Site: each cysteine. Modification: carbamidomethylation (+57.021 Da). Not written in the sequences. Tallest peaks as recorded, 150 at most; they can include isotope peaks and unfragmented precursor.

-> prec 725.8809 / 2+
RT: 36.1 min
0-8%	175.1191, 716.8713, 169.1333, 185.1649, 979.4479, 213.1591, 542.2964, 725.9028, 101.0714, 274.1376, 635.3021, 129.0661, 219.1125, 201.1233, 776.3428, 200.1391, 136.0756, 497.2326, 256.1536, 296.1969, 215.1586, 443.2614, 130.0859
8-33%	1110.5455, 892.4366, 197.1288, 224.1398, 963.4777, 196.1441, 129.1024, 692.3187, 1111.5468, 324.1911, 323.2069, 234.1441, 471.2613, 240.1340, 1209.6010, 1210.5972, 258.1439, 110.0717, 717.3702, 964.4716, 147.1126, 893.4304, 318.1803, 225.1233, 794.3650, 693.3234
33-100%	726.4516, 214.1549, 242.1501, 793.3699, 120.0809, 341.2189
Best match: QLVFAVTGTNDASK
Estimated confidence: confident
PTMs: none | Theoretical neutral mass: 1449.7464 Da | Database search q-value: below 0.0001 | Organism: Myxococcus xanthus
Matched peaks:
* 147.1126 = y1 +K
* 234.1441 = y2 +S
* 635.3021 = y6
* 692.3187 = y7 +G
* 793.3699 = y8 +T
* 892.4366 = y9 +V
* 963.4777 = y10 +A
* 1110.5455 = y11 +F
* 1209.6010 = y12 +V
* 242.1501 = b2 +QL
* 341.2189 = b3 +V
* 129.1024 = y1-18
* 130.0859 = y1-17
* 776.3428 = y8-17
* 224.1398 = b2-18
* 225.1233 = b2-17
* 323.2069 = b3-18
* 324.1911 = b3-17
* 471.2613 = b4-17
* 542.2964 = b5-17
* 101.0714 = a1
* 214.1549 = a2
* 716.8713 = precursor-18^2+
* 717.3702 = precursor-17^2+
* 185.1649 = internal LV-28
* 201.1233 = internal VT
* 213.1591 = internal LV
* 219.1125 = internal FA
* 240.1340 = internal VTG-18
* 258.1439 = internal VTG
* 318.1803 = internal VFA
* 120.0809 = Imm-F
* 215.1586 = a2 13C
* 693.3234 = y7 13C
* 1111.5468 = y11 13C
* 1210.5972 = y12 13C

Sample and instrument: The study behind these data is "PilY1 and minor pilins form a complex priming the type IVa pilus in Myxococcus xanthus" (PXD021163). In terms of species, the sample is from Myxococcus xanthus DK 1622. The sample: strain: DK1622 derivative. The proteins had been digested by trypsin. MS used: Q Exactive.